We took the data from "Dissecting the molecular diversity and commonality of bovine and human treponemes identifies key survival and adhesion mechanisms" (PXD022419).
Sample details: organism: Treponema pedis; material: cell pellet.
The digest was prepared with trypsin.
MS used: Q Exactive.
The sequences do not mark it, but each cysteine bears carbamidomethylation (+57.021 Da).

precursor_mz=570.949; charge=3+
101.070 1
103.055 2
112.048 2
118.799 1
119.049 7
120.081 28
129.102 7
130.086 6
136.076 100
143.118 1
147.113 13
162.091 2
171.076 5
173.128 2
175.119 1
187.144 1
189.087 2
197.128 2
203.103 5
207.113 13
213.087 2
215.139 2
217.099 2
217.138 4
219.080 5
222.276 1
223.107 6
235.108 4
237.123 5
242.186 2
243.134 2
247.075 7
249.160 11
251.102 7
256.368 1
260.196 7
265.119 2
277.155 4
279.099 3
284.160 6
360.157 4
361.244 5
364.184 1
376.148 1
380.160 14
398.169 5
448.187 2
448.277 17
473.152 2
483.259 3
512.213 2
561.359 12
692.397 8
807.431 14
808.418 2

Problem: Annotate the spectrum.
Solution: {"147.113": "y1", "260.196": "y2", "361.244": "y3", "448.277": "y4", "561.359": "y5", "692.397": "y6", "807.431": "y7", "235.108": "b2", "398.169": "b3", "129.102": "y1-H2O", "130.086": "y1-NH3", "242.186": "y2-H2O", "217.099": "b2-H2O", "380.160": "b3-H2O", "207.113": "a2", "171.076": "int ST-H2O", "187.144": "int TL-CO", "189.087": "int ST", "197.128": "int TL-H2O", "215.139": "int TL", "219.080": "int DM-CO", "223.107": "int SY-CO", "237.123": "int TY-CO", "243.134": "int IE", "247.075": "int DM", "249.160": "int YI-CO", "251.102": "int SY", "265.119": "int TY", "277.155": "int YI", "279.099": "int YD", "360.157": "int DML", "364.184": "int SYI", "120.081": "immonium F", "136.076": "immonium Y"}

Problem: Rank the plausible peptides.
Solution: FSYIETYDMLSTLK
ID confidence: almost certain, 99%

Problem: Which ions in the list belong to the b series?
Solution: b2 and b3.

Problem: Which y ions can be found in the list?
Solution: y1, y2, y3, y4, y5, y6 and y7.